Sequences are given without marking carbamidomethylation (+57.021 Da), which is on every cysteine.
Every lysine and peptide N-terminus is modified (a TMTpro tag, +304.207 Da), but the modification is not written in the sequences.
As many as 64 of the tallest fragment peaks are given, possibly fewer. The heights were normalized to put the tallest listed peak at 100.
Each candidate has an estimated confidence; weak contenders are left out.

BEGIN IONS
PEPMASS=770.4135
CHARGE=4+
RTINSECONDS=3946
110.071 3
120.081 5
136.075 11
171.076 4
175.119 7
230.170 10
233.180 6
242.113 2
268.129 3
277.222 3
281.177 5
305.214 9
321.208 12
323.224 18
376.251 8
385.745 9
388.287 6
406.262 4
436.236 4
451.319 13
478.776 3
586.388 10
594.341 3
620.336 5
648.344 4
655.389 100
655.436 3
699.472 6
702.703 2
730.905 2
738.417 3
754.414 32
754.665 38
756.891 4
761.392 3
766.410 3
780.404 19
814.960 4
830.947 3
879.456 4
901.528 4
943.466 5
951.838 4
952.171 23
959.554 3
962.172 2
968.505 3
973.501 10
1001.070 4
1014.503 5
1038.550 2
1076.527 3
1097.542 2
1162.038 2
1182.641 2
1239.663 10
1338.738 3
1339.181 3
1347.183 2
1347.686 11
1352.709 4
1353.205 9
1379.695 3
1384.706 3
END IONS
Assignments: Imm-F (120.081), Imm-Y (136.075), y1 (175.119), whole tag (305.214), y3++ (385.745), b1 (406.262), y5++ (478.776), b3 (594.341), y8++ (620.336), precursor-CH4SO++++ (754.414), precursor-CH4SO++++ iso1 (754.665), b5 (780.404), b6 (943.466), y11++ (959.554), b7 (1014.503), b8-CH4SO (1097.542), y7 (1182.641), y8 (1239.663), y9 (1338.738)
ID: TSTADYAM[Oxidation]FKVGPEADKYR (firm, 99%)
Calculated monoisotopic mass: 3077.6314 Da | Share of listed intensity explained: 34% | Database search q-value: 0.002 | From protein: Fibrinogen gamma chain (FGG, P02679) | Residues: 283-301 | Protein's organism: Homo sapiens | Order not shown by the fragments: S2-T3, A4-D5, F9-K10, P13-E14, A15-D16, K17-Y18

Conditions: Sample: Homo sapiens. Protein cleavage by trypsin. The measurements used Orbitrap Exploris 480 as the mass spectrometer and HCD for fragmentation.